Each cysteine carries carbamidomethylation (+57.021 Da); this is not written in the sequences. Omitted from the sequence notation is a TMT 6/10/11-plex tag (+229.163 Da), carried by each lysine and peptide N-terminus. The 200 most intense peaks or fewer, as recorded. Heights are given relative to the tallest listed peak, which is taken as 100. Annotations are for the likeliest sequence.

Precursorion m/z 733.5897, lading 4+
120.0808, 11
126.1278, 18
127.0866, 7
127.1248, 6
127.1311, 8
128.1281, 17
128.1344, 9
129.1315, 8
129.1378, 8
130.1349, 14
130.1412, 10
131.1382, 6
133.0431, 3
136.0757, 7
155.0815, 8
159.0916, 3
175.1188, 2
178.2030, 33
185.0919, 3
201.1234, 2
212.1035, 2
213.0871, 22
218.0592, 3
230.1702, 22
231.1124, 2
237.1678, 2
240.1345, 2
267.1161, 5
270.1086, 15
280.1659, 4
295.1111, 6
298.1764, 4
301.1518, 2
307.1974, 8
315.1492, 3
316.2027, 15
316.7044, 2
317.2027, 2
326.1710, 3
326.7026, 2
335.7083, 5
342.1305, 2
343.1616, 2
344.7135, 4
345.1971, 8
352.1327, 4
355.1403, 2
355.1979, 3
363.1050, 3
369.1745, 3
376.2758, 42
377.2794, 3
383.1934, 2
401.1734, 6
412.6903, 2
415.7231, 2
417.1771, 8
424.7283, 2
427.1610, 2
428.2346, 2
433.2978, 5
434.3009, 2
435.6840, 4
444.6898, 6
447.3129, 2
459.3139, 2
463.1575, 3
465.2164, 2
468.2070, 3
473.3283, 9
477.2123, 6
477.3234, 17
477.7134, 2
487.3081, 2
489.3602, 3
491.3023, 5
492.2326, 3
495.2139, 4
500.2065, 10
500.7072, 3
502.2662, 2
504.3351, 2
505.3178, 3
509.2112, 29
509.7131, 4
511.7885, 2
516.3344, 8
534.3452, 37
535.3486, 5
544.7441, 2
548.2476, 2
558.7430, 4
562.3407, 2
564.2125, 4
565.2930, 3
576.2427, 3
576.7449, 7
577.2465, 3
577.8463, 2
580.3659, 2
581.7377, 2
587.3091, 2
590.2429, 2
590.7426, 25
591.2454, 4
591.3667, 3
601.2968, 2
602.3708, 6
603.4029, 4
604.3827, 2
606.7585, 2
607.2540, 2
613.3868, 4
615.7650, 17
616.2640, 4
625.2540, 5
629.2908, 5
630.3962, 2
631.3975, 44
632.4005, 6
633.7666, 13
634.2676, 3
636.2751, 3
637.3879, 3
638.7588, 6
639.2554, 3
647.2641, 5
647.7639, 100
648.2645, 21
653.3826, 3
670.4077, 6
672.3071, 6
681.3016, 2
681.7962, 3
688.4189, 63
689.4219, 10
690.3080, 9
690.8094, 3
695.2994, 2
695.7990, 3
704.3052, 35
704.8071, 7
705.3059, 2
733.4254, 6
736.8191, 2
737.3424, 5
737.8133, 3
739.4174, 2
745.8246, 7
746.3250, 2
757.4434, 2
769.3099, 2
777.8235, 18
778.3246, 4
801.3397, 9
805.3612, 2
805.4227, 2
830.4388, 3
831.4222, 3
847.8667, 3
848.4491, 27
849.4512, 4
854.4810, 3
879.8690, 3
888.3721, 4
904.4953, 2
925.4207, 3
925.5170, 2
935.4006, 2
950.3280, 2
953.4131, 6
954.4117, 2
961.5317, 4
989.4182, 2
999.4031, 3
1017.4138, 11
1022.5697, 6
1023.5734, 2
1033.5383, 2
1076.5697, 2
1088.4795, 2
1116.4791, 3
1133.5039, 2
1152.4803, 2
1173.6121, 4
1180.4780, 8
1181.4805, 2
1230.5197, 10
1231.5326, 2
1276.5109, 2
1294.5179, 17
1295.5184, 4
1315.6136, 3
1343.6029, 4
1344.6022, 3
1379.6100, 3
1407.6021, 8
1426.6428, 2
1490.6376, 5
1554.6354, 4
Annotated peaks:
m/z 376.2758: y1 +K
m/z 477.3234: y2 +T
m/z 534.3452: y3 +G
m/z 631.3975: y4 +P
m/z 316.2027: y4++
m/z 688.4189: y5 +G
m/z 344.7135: y5++
m/z 848.4491: y6 +C
m/z 424.7283: y6++
m/z 961.5317: y7 +I
m/z 1076.5697: y8 +D
m/z 1173.6121: y9 +P
m/z 587.3091: y9++
m/z 345.1971: b1 +D
m/z 492.2326: b2 +M[Oxidation]
m/z 629.2908: b3 +H
m/z 315.1492: b3++
m/z 801.3397: b5 +GD
m/z 401.1734: b5++
m/z 888.3721: b6 +S
m/z 444.6898: b6++
m/z 1017.4138: b7 +E
m/z 509.2112: b7++
m/z 1180.4780: b8 +Y
m/z 590.7426: b8++
m/z 1294.5179: b9 +N
m/z 647.7639: b9++
m/z 1407.6021: b10 +I
m/z 704.3052: b10++
m/z 1554.6354: b11 +M[Oxidation]
m/z 777.8235: b11++
m/z 879.8690: b13++ +FG
m/z 459.3139: y2-H2O
m/z 516.3344: y3-H2O
m/z 613.3868: y4-H2O
m/z 307.1974: y4-H2O++
m/z 670.4077: y5-H2O
m/z 335.7083: y5-H2O++
m/z 830.4388: y6-H2O
m/z 831.4222: y6-NH3
m/z 415.7231: y6-H2O++
m/z 428.2346: b2-CH4SO
m/z 565.2930: b3-CH4SO
m/z 737.3424: b5-CH4SO
m/z 435.6840: b6-H2O++
m/z 953.4131: b7-CH4SO
m/z 999.4031: b7-H2O
m/z 500.2065: b7-H2O++
m/z 1116.4791: b8-CH4SO
m/z 581.7377: b8-H2O++
m/z 1230.5197: b9-CH4SO
m/z 1276.5109: b9-H2O
m/z 638.7588: b9-H2O++
m/z 1343.6029: b10-CH4SO
m/z 695.2994: b10-H2O++
m/z 695.7990: b10-NH3++
m/z 1490.6376: b11-CH4SO
m/z 769.3099: b11-NH3++
m/z 601.2968: a3
m/z 989.4182: a7
m/z 1152.4803: a8
m/z 1379.6100: a10
m/z 127.0866: internal GP-CO
m/z 155.0815: internal GP
m/z 185.0919: internal PD-CO
m/z 212.1035: internal GPG
m/z 213.0871: internal PD
m/z 218.0592: internal CG
m/z 267.1161: internal M[Oxidation]F-CO
m/z 270.1086: internal GPD
m/z 295.1111: internal M[Oxidation]F
m/z 326.1710: internal PDI
m/z 352.1327: internal M[Oxidation]FG
m/z 383.1934: internal GPDI
m/z 417.1771: internal FGPD
m/z 465.2164: internal IM[Oxidation]FG
m/z 120.0808: imm. F
m/z 133.0431: imm. C(cam)
m/z 136.0757: imm. Y
m/z 230.1702: tag ion
m/z 126.1278: reporter ion
m/z 127.1248: reporter ion
m/z 127.1311: reporter ion
m/z 128.1281: reporter ion
m/z 128.1344: reporter ion
m/z 129.1315: reporter ion
m/z 129.1378: reporter ion
m/z 130.1349: reporter ion
m/z 130.1412: reporter ion
m/z 131.1382: reporter ion
m/z 316.7044: y4++ isotope
m/z 377.2794: y1 isotope
m/z 500.7072: b7-H2O++ isotope
m/z 509.7131: b7++ isotope
m/z 535.3486: y3 isotope
m/z 591.2454: b8++ isotope
m/z 632.4005: y4 isotope
m/z 639.2554: b9-H2O++ isotope
m/z 648.2645: b9++ isotope
m/z 689.4219: y5 isotope
m/z 704.8071: b10++ isotope
m/z 705.3059: b10++ 2nd isotope
m/z 778.3246: b11++ isotope
m/z 849.4512: y6 isotope
m/z 954.4117: b7-CH4SO isotope
m/z 1181.4805: b8 isotope
m/z 1231.5326: b9-CH4SO isotope
m/z 1295.5184: b9 isotope
m/z 1344.6022: b10-CH4SO isotope
Call: DM[Oxidation]HGDSEYNIM[Oxidation]FGPDICGPGTK
P(correct): 0.99
Also possible: none close
Bond coverage: 19 of 21
Organism: Mus musculus
Residues the ladder does not order: G4-D5, F12-G13

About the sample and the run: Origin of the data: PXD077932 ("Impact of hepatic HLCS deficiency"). organism=Mus musculus. Recorded for this sample: run type: fraction series; material: liver; genotype: Hlcs floxed; time: 24 h fasted; tmt mix: eGFP-injected control and iCre-injected Hlcs liver knockout; fraction: 17. The protein sample was treated with trypsin for digestion. Note that the data were acquired on Orbitrap Fusion Lumos with HCD fragmentation.